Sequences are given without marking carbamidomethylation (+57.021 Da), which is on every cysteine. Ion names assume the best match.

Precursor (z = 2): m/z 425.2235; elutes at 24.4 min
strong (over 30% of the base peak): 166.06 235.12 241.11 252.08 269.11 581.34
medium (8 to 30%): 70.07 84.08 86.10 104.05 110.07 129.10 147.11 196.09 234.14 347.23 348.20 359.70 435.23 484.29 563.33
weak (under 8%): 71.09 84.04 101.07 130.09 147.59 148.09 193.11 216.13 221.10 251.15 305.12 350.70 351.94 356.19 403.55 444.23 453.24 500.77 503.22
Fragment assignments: 70.07 [imm. P], 84.08 [imm. K-NH3], 86.10 [imm. L/I], 104.05 [imm. M], 110.07 [imm. H], 129.10 [y1-H2O], 130.09 [y1-NH3], 147.11 [y1], 216.13 [y2-H2O], 234.14 [y2], 235.12 [int(HP)], 241.11 [a2], 251.15 [int(HL)], 269.11 [b2], 347.23 [y3], 348.20 [int(PHL)], 350.70 [y6-H2O++], 359.70 [y6++], 435.23 [int(PHLS)], 484.29 [y4], 503.22 [b4], 563.33 [y5-H2O], 581.34 [y5]
Candidate peptides:
- MHPHLSK | 0.99
Modified residues: none
Elemental formula: C37H60N12O9S
Error: -0.3 ppm
Matched intensity: 75%
Backbone bonds with an ion: 6 of 6
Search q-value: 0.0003
Observed mass: 848.432 Da
Residues whose order the peaks leave open: none

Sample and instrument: The study covers Homo sapiens and Mus musculus. The enzyme used for digestion was trypsin. The measurements were made on Q Exactive.